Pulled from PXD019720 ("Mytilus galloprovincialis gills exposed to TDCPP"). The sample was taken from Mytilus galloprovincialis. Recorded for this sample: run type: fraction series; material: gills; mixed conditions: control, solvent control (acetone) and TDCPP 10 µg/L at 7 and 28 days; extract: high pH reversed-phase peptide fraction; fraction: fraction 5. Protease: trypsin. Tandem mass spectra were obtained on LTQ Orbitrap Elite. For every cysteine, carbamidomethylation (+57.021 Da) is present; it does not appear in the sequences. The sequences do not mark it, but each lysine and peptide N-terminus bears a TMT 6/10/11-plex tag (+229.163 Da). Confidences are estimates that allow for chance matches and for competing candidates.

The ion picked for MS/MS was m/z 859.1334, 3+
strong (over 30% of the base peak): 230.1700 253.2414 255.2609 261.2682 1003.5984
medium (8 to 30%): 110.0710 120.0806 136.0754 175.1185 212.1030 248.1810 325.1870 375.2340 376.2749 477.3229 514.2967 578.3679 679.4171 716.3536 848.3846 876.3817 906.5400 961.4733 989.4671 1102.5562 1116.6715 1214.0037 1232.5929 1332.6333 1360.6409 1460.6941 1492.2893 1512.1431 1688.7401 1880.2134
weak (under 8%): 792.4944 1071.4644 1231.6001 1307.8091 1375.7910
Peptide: FHSDCLIEEVIPNLTTTK
Conf.: 0.99
Other contenders: none close
Calculated mass: 2574.3769 Da
Mass error: +0.6 ppm
Bond coverage: 15 of 17
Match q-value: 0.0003
Neutral mass: 2574.378 Da
Stretches of unproven order: F1-H2, S3-D4
Labelled peaks:
- 110.0710: immonium H
- 120.0806: immonium F
- 230.1700: whole tag
- 325.1870: int(IPN)
- 376.2749: y1+
- 477.3229: y2+
- 514.2967: b2+
- 578.3679: y3+
- 679.4171: y4+
- 716.3536: b4+
- 792.4944: y5+
- 848.3846: a5+
- 876.3817: b5+
- 906.5400: y6+
- 961.4733: a6+
- 989.4671: b6+
- 1003.5984: y7+
- 1102.5562: b7+
- 1116.6715: y8+
- 1231.6001: b8+
- 1332.6333: a9+
- 1360.6409: b9+